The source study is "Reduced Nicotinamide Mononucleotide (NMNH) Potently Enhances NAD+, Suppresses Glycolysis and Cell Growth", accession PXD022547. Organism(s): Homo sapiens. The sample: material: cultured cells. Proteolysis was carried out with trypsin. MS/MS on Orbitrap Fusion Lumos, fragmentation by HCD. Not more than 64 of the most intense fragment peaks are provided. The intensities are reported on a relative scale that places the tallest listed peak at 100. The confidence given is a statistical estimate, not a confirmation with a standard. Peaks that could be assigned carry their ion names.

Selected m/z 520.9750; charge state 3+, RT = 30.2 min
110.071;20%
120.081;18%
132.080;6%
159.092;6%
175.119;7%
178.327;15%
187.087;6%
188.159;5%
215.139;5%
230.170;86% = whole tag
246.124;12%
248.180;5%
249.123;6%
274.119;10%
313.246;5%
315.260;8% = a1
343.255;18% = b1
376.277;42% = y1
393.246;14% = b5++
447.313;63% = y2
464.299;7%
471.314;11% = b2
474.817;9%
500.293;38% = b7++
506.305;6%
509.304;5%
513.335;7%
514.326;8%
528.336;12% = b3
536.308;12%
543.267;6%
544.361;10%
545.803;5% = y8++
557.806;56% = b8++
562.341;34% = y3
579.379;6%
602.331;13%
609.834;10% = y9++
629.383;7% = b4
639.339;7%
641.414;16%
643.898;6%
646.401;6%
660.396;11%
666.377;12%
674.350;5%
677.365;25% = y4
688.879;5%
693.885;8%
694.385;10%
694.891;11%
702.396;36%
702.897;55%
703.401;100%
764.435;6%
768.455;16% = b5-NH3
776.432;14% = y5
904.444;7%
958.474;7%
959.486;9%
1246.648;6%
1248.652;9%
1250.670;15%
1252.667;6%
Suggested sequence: (tmt)-LQGTRVDDAK(tmt) (0.99)
Error: -0.3 ppm
Matched intensity: 45%
Bond coverage: 9 of 9
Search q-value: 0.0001
From protein: Succinate--CoA ligase [ADP-forming] subunit beta, mitochondrial (SUCLA2, Q9P2R7)
Taxon: Homo sapiens
Precursor neutral mass: 1559.903 Da